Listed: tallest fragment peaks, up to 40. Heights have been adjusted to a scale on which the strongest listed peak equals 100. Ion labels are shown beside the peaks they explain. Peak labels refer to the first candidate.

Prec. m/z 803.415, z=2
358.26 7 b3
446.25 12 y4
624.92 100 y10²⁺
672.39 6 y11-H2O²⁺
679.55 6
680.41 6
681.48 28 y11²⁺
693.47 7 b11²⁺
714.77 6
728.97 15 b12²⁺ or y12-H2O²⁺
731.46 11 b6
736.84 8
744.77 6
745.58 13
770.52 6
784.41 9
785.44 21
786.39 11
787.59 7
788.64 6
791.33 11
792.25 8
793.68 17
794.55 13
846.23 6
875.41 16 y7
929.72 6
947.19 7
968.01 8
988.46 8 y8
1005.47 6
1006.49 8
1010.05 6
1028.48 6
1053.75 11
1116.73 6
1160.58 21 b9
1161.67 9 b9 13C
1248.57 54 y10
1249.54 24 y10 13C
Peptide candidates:
1) MIIPYIDKWPQAM: 0.99
Mods: none
Chemical formula: C76H116N16O18S2
Intensity explained: 59%
Backbone bonds with an ion: 6 of 12
Cleavage: one end was not made by the enzyme

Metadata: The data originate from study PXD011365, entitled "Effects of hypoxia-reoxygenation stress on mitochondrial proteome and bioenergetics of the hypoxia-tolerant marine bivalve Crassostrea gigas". In terms of species, the sample is from Magallana gigas. Sample conditions: material: gill mitochondria; extract: phosphoprotein-enriched mitochondrial proteins. Digested with trypsin. The fragment scans are low resolution (about ±0.5 m/z).